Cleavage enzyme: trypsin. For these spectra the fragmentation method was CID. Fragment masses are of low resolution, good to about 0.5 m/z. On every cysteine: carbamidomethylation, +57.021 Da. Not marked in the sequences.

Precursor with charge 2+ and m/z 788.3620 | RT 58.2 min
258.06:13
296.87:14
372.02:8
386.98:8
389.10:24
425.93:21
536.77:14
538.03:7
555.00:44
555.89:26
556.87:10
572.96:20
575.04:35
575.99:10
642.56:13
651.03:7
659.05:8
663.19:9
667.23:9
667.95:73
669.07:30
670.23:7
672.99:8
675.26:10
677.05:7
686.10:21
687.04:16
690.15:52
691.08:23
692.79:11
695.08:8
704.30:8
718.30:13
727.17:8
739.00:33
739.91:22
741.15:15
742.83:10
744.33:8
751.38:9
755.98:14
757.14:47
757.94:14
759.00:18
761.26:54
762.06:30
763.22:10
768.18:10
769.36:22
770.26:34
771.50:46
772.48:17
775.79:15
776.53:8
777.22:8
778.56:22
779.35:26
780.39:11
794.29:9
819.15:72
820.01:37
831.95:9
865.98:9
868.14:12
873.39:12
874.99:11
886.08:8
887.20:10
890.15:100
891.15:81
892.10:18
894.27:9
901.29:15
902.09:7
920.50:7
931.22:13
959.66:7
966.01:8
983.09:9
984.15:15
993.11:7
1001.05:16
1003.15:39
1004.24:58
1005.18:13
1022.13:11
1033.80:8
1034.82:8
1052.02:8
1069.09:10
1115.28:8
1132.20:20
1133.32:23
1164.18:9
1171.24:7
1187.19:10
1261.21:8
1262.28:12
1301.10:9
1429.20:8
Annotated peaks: 296.87: b3-H2O, 372.02: y3-NH3, 389.10: y3, 425.93: b4-H2O, 555.00: b5-H2O, 572.96: b5, 575.04: y4, 575.99: y4 iso1, 672.99: y5-NH3, 686.10: b6, 690.15: y5, 691.08: y5 iso1, 695.08: y11^2+, 757.14: b7, 779.35: precursor-H2O^2+, 819.15: y6, 820.01: y6 iso1, 868.14: b8-H2O, 886.08: b8, 890.15: y7, 983.09: b9-H2O, 984.15: b9-NH3, 1001.05: b9, 1003.15: y8, 1115.28: y9-NH3, 1132.20: y9, 1187.19: b10, 1261.21: y10
Peptide call: EGQEELAEDWLEK (0.70) / EGQEEIAEDWLEK (0.30)
The I/L forms fit the peaks equally well.
Observed mass: 1574.709 Da